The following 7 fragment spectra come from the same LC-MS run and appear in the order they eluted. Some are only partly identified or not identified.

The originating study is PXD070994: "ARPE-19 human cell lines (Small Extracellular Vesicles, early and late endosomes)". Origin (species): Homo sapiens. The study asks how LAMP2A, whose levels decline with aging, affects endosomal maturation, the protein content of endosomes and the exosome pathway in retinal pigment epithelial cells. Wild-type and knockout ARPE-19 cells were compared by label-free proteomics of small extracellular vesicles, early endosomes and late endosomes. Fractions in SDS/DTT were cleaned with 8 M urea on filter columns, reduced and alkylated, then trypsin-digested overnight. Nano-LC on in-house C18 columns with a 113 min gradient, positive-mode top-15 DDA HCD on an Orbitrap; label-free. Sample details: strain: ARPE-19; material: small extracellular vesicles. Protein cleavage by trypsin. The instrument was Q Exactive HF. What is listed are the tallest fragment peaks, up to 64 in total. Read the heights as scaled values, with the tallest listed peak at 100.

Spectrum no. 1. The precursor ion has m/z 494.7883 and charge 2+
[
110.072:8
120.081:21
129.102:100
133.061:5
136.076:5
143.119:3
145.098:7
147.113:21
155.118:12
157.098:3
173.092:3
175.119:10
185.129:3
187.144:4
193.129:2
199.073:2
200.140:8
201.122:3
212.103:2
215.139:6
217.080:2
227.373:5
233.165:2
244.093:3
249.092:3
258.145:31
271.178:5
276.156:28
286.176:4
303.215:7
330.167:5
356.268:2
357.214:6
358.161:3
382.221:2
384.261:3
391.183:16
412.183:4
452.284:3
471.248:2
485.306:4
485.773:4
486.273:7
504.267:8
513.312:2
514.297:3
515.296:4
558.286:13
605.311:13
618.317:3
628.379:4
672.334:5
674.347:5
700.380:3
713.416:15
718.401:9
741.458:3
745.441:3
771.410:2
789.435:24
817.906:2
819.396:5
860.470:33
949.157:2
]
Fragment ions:
129.102 → y1-H2O
147.113 → y1
185.129 → AL internal
187.144 → LT-CO internal
200.140 → b2
215.139 → LT internal
258.145 → y2-H2O
271.178 → b3
276.156 → y2
286.176 → ALT internal
330.167 → TID internal
356.268 → a4
357.214 → b7(2+)
358.161 → IDE internal
384.261 → b4
391.183 → y3
485.306 → b5
486.273 → precursor-NH3(2+)
504.267 → y4
605.311 → y5
700.380 → y6-H2O
713.416 → b7
718.401 → y6
789.435 → y7
860.470 → y8
Assignment: KAALTIDEK
Confidence: firm
PTMs: none | Cleavages seen: 8 of 8 | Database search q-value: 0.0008 | Protein match: Alpha-1-antiproteinase (SERPINA1, P34955) | Measured neutral mass: 987.562 Da | Order taken from the database: none

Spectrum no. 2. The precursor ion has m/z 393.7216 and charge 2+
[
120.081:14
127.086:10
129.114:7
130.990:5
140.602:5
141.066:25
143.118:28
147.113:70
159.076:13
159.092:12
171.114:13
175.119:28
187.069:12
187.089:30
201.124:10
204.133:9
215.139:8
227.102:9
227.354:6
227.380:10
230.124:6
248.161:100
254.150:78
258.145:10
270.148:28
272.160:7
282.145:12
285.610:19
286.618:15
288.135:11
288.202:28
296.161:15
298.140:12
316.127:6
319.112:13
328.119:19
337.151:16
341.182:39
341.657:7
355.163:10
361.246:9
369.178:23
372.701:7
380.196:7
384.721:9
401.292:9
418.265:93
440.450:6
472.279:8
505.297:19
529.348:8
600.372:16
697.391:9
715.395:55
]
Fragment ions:
141.066 → a2
143.118 → GI-CO internal
147.113 → y1
171.114 → GI internal
201.124 → y4-NH3(2+)
215.139 → IT internal
248.161 → y2
254.150 → a3
258.145 → LSG internal
272.160 → GIT internal
282.145 → b3
298.140 → D[-18.0106]LS internal
341.182 → a4
355.163 → D[-18.0106]LSG internal
361.246 → y3
369.178 → b4
384.721 → precursor-H2O(2+)
418.265 → y4
505.297 → y5
600.372 → y6-H2O
697.391 → y7-H2O
715.395 → y7
Assignment: AD[-18.0106]LSGITK
Confidence: tentative
Measured neutral mass: 785.429 Da

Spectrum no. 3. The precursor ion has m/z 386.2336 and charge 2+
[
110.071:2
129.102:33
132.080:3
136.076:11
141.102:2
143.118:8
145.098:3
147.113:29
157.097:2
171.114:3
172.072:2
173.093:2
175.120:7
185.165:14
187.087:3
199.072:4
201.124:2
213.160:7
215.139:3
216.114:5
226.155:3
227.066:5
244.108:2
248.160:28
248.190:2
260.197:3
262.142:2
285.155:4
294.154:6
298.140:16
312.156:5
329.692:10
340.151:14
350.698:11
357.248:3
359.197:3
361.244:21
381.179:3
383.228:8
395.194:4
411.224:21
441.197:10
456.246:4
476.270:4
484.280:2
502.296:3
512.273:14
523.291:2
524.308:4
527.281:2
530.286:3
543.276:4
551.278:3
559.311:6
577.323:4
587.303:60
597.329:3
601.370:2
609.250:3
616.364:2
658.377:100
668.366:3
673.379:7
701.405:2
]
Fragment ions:
129.102 → y1-H2O
147.113 → y1
185.165 → a2
199.072 → T[-18.0106]D internal
213.160 → b2
215.139 → LT internal
248.160 → y2
298.140 → VT[-18.0106]D internal
312.156 → T[-18.0106]DL internal
329.692 → y6(2+)
361.244 → y3
383.228 → a4
411.224 → b4
476.270 → y4
524.308 → b5
559.311 → y5
658.377 → y6
Assignment: LVT[-18.0106]DLTK
Confidence: fair
Lower-ranked matches: LVTD[-18.0106]LTK (speculative)
Same sequence; the site is what is uncertain.
Measured neutral mass: 770.453 Da

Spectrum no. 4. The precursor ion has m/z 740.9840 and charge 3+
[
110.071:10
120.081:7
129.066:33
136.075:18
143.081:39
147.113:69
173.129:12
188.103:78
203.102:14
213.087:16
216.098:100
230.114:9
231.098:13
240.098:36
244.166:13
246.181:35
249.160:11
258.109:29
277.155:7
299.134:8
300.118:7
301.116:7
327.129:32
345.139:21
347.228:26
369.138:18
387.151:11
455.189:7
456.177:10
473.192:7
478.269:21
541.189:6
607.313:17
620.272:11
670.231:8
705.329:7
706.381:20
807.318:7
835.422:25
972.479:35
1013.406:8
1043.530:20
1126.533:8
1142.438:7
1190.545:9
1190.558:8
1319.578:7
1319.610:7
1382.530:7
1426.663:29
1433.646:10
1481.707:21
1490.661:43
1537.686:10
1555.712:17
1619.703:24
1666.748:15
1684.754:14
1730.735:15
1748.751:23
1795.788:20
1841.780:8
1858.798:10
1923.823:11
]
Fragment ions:
120.081 → imm F
188.103 → a2
216.098 → b2
1555.712 → y12-H2O
Assignment: QSRDC[+57.0215]FGC[+57.0215]LREWC[+57.0215]DAFL at M+1
Confidence: speculative
Measured neutral mass: 2219.930 Da (M+1 peak)

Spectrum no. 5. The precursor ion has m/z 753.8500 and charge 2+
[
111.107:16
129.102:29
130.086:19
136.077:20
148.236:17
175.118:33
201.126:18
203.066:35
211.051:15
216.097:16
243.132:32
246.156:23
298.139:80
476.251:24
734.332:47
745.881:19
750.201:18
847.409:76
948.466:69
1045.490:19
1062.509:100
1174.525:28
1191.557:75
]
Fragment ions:
175.118 → y1
201.126 → SL internal
203.066 → b2
216.097 → NT internal
243.132 → LE internal
246.156 → y2
298.139 → b3-H2O
476.251 → y4
734.332 → y6
847.409 → y7
948.466 → y8
1045.490 → y9-NH3
1062.509 → y9
1174.525 → y10-NH3
1191.557 → y10
Assignment: DSLENTLT[+27.9949]ETEAR
Confidence: fair
Lower-ranked matches: DSLENTLTET[+27.9949]EAR (speculative)
Same sequence; the site is what is uncertain.
Measured neutral mass: 1505.685 Da

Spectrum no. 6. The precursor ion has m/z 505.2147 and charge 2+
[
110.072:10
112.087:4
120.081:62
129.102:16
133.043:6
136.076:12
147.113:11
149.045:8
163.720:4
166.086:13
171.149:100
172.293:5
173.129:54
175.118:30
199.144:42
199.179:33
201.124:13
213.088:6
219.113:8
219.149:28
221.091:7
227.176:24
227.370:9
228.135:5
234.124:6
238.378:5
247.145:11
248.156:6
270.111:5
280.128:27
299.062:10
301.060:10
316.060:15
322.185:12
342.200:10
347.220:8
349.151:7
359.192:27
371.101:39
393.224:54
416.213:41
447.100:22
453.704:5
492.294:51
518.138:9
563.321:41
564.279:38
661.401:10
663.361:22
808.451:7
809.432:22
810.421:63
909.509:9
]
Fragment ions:
112.087 → imm R-NH3
120.081 → imm F
175.118 → y1
316.060 → b3
322.185 → y2
393.224 → y3
447.100 → b4
492.294 → y4
518.138 → b5
Assignment: C[+39.9949]GDMAVAFR
Confidence: fair
Measured neutral mass: 1008.415 Da

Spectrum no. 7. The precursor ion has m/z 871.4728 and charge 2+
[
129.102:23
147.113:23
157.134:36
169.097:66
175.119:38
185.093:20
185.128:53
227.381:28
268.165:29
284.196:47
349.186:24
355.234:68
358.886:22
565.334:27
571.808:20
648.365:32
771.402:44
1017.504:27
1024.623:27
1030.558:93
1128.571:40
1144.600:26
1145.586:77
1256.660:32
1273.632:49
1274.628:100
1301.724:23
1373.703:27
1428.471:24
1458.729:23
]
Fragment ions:
157.134 → a2
169.097 → PA internal
175.119 → y1
185.128 → b2
284.196 → b3
349.186 → y3
355.234 → b4
648.365 → y6
1030.558 → y10
1128.571 → y11-NH3
1145.586 → y11
1274.628 → y12
1458.729 → y14
Assignment: AIVAIEN[+0.9840]PADVSVISSR
Confidence: good
PTMs: deamidation on N7 | Cleavages seen: 9 of 16 | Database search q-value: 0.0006 | Measured neutral mass: 1740.931 Da | Order taken from the database: A1-I2, P8-V11, S12-I14